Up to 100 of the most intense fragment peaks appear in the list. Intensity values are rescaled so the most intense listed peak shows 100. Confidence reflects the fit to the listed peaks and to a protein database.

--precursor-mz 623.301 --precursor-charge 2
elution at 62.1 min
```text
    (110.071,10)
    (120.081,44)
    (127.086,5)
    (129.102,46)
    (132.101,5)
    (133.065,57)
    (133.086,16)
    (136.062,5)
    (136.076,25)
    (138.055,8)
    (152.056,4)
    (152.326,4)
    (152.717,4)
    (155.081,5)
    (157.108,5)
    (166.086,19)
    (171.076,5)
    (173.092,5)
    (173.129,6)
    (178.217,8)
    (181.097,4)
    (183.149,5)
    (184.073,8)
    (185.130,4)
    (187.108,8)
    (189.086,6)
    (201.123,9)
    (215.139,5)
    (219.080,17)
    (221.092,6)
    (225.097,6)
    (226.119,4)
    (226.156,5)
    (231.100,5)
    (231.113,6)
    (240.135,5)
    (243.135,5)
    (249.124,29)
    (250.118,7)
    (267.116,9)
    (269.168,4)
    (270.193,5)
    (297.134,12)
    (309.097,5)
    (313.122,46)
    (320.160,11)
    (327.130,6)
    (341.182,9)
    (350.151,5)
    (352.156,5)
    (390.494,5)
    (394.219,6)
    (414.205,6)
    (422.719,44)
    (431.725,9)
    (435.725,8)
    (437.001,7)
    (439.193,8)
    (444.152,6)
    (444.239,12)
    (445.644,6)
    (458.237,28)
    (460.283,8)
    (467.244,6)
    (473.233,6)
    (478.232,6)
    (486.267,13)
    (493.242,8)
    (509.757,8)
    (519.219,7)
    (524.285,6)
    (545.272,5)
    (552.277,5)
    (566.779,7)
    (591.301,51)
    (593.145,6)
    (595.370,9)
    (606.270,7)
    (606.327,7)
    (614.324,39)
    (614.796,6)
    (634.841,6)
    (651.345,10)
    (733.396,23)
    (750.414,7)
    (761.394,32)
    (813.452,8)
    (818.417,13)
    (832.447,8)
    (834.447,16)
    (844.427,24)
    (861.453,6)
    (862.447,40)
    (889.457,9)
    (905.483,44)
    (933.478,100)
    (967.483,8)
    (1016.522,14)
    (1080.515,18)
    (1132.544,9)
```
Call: RISEQFTAM(ox)F (99%)
Modifications: oxidation on M9; Bond coverage: 7 of 9; Measured neutral mass: 1244.587 Da; Stretches of unproven order: R1-I2, S3-E4
Ion assignments:
120.08 → immonium F
166.09 → y1
249.12 → y2-CH4SO
270.19 → b2
313.12 → y2
320.16 → y3-CH4SO
422.72 → b7-H2O 2+
431.73 → b7 2+
458.24 → b8-H2O 2+
467.24 → b8 2+
486.27 → b4
591.30 → p-CH4SO 2+
614.32 → b5
733.40 → a6
761.39 → b6
834.45 → a7
844.43 → b7-H2O
862.45 → b7
905.48 → a8
933.48 → b8
1016.52 → b9-CH4SO
1080.52 → b9

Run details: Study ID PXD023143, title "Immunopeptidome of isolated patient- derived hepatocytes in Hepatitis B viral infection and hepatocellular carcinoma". Sample from Homo sapiens. Sample conditions: extract: HLA-I bound peptides (immunoprecipitation). The peptides were measured without protease digestion. The peptide ions were fragmented by HCD; the mass spectrometer was Orbitrap Fusion Lumos.